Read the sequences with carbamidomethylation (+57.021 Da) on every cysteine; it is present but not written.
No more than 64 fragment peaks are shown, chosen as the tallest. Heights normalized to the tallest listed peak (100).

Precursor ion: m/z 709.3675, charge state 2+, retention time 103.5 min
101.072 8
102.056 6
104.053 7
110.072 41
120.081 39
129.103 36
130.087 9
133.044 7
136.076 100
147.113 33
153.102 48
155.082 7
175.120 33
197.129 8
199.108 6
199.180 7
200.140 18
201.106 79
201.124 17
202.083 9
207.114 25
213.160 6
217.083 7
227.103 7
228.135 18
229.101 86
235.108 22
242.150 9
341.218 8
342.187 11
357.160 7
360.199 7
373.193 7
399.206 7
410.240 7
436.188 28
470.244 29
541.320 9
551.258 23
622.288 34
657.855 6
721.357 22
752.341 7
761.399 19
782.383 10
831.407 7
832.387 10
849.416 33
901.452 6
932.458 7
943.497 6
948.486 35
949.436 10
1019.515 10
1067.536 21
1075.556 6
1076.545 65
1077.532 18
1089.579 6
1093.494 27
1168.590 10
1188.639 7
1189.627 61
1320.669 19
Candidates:
* PMLGAVQVSVCQ(deam)K (prob. 0.99)
Modifications: deamidation on Q12
Formula: C60H104N16O19S2
Monoisotopic mass: 1416.7105 Da
Backbone bonds with an ion: 10 of 12
Protein's organism: Homo sapiens
Neutral mass: 1416.720 Da
Order not shown by the fragments: S9-V10, C11-Q12
Peak assignments:
101.072 8 immonium Q
102.056 6 ?
104.053 7 immonium M
110.072 41 ?
120.081 39 ?
129.103 36 y1-18
130.087 9 y1-17
133.044 7 immonium C(cam)
136.076 100 ?
147.113 33 y1
153.102 48 ?
155.082 7 ?
175.120 33 ?
197.129 8 ?
199.108 6 ?
199.180 7 ?
200.140 18 VQ-28 internal
201.106 79 a2
201.124 17 ?
202.083 9 ?
207.114 25 ?
213.160 6 ?
217.083 7 ?
227.103 7 ?
228.135 18 VQ internal
229.101 86 b2
235.108 22 ?
242.150 9 LGA internal
341.218 8 LGAV internal
342.187 11 b3
357.160 7 ?
360.199 7 ?
373.193 7 MLGA internal
399.206 7 b4
410.240 7 ?
436.188 28 y3
470.244 29 b5
541.320 9 ?
551.258 23 ?
622.288 34 y5
657.855 6 ?
721.357 22 y6
752.341 7 ?
761.399 19 ?
782.383 10 ?
831.407 7 y7-18
832.387 10 y7-17
849.416 33 y7
901.452 6 ?
932.458 7 ?
943.497 6 ?
948.486 35 y8
949.436 10 ?
1019.515 10 y9
1067.536 21 ?
1075.556 6 ?
1076.545 65 y10
1077.532 18 ?
1089.579 6 ?
1093.494 27 ?
1168.590 10 ?
1188.639 7 ?
1189.627 61 y11
1320.669 19 y12

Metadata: Organism of origin: Homo sapiens. Protease for the digest: trypsin. The experiment used HCD for fragmentation.